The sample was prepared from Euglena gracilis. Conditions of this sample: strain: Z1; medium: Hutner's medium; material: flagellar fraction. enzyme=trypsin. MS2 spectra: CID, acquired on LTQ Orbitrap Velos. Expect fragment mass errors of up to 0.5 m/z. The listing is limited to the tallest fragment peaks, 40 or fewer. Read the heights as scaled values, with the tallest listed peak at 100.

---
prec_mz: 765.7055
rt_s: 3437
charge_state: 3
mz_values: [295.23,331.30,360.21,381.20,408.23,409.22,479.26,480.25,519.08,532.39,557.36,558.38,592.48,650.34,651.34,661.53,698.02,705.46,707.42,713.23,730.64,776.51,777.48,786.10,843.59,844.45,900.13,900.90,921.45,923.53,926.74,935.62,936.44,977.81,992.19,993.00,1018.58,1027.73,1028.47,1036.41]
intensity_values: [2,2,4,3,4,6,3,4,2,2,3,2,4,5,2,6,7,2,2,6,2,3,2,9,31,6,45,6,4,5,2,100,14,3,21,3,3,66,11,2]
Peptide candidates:
  QIAIALDC(+57.02)ASSELFDEGD(+57.02)RK - 50%
  QIAIALDC(+57.02)ASSELFDE(+57.02)GDRK - 10%
  something else - 40%
The site of the modification is ambiguous.
Measured neutral mass: 2294.095 Da
Ions assigned (top candidate): {"532.39": "y4", "331.30": "y5^2", "776.51": "y6", "923.53": "y7", "786.10": "y13^2", "843.59": "y14^2", "900.13": "y15^2", "935.62": "y16^2", "992.19": "y17^2", "1027.73": "y18^2", "295.23": "b3-18", "592.48": "b6-18"}